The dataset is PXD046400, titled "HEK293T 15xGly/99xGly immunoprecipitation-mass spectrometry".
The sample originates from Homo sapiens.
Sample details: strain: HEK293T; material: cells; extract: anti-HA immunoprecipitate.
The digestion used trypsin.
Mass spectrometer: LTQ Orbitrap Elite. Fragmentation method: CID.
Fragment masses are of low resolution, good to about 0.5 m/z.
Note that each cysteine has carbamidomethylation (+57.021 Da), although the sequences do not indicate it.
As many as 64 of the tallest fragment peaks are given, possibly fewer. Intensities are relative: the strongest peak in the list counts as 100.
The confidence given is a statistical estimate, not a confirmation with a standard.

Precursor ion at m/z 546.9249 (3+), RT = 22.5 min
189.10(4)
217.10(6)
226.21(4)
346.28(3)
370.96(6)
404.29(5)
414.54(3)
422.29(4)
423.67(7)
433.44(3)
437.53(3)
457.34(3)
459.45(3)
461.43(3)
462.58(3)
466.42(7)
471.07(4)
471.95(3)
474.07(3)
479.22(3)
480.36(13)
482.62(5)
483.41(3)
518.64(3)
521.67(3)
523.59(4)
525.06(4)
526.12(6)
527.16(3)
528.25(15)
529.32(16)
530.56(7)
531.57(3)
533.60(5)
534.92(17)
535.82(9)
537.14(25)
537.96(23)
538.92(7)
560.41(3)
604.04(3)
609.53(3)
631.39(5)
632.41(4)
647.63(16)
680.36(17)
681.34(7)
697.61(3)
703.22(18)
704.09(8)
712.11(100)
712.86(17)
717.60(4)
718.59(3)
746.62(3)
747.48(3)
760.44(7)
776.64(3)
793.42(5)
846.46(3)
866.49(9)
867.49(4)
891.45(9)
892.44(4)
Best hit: SEESRQEIEEFQK
Chance of being right: 99%
Modified residues: none; Calculated mass: 1637.7533 Da; Intensity explained: 38%; From protein: Zinc finger-containing ubiquitin peptidase 1 (ZUP1, Q96AP4); Species: Homo sapiens; Order not fixed by the main ion series: S1-E2, S4-E7, F11-K13
Fragment annotation:
a2 189.10
b2 217.10
y3 422.29
b8(2+) 480.36
y10(2+) 647.63
y5 680.36
y5 M+1 681.34
y11-H2O(2+) or y11-NH3(2+) 703.22
y11(2+) 712.11
y6 793.42
b7 846.46